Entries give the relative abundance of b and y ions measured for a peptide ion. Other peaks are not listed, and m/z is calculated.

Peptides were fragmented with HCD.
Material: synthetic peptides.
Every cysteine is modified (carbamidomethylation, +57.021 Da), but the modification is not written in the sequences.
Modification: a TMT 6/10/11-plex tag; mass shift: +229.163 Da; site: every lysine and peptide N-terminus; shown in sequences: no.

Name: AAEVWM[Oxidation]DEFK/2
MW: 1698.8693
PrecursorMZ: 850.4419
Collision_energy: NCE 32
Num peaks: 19
301.207 390 b1
372.244 300 b2
376.276 390 y1
501.287 999 b3
523.344 360 y2
550.768 10 y6^2
600.355 799 b4
652.387 629 y3
767.414 250 y4
786.435 320 b5
914.449 60 y5
933.470 30 b6
1048.497 100 b7
1100.528 100 y6
1177.540 60 b8
1199.597 50 y7
1324.608 30 b9
1328.639 30 y8
1399.677 40 y9

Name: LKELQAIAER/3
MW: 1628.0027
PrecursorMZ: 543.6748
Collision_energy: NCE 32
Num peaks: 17
175.119 863 y1
343.254 136 b1
350.760 136 b2^2
375.199 91 y3
415.281 545 b3^2
471.823 363 b4^2
488.283 91 y4
535.852 636 b5^2
559.320 182 y5
571.371 999 b6^2
627.913 681 b7^2
643.885 272 y9^2
663.431 590 b8^2
687.378 227 y6
727.953 863 b9^2
800.462 182 y7
929.505 91 y8

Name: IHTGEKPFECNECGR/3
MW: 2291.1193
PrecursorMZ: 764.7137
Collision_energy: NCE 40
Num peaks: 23
175.119 719 y1
232.140 170 y2
343.254 999 b1
384.216 50 b5^2
392.171 380 y3
480.313 539 b2
521.214 70 y4
562.845 380 b6^2
581.361 110 b3
635.257 100 y5
638.382 90 b4
749.427 110 b9^2
763.358 140 y10^2
767.425 320 b5
795.287 390 y6
856.390 150 y12^2
886.464 110 b11^2
906.914 220 y13^2
924.330 110 y7
975.443 190 y14^2
1059.511 80 b14^2
1071.398 190 y8
1168.451 869 y9

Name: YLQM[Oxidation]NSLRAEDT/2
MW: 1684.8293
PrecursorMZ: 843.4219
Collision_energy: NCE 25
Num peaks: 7
393.234 285 b1
506.318 190 b2
626.339 143 b8^2
634.376 95 b3
726.379 190 b10^2
781.412 48 b4
783.893 999 b11^2

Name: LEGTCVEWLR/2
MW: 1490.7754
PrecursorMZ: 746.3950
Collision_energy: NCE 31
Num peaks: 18
175.119 819 y1
288.203 70 y2
343.254 659 b1
472.297 609 b2
474.282 749 y3
529.318 80 b3
603.325 100 y4
630.366 100 b4
702.393 60 y5
790.397 260 b5
862.424 90 y6
889.465 270 b6
963.472 80 y7
1018.508 999 b7
1020.493 440 y8
1149.536 360 y9
1204.587 240 b8
1317.671 170 b9